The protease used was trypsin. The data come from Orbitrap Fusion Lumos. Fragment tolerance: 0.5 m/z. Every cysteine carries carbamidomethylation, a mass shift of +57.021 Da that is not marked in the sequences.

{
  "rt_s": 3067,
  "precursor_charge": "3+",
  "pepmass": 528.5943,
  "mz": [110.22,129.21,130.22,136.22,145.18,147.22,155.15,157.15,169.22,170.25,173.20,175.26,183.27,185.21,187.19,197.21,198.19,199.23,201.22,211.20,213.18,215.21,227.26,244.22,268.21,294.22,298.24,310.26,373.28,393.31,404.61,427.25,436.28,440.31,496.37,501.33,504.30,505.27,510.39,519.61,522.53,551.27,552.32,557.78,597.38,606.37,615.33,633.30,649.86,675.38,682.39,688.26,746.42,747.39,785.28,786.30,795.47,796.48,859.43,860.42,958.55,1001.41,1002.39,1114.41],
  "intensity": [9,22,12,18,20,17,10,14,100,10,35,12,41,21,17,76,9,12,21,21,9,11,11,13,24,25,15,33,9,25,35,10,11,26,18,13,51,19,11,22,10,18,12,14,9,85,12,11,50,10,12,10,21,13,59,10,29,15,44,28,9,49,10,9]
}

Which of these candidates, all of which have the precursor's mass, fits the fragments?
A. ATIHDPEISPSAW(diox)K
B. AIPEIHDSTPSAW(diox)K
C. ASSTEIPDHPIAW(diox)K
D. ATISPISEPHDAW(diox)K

Option D.

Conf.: probable
Marked peaks: y1 +K = 147.22, y2²⁺ +W(diox) = 183.27, y3 +A = 436.28, y4 +D = 551.27, y5 +H = 688.26, y6 +P = 785.28, y6²⁺ = 393.31, y8 +SE = 1001.41, y8²⁺ = 501.33, y9 +I = 1114.41, y9²⁺ = 557.78, y10²⁺ +P = 606.37, y10³⁺ = 404.61, y11²⁺ +S = 649.86, b2 +AT = 173.20, b4 +IS = 373.28, b2-H2O = 155.15, b3-H2O = 268.21, a2 = 145.18, immonium H = 110.22, y6+i = 786.30, y8+i = 1002.39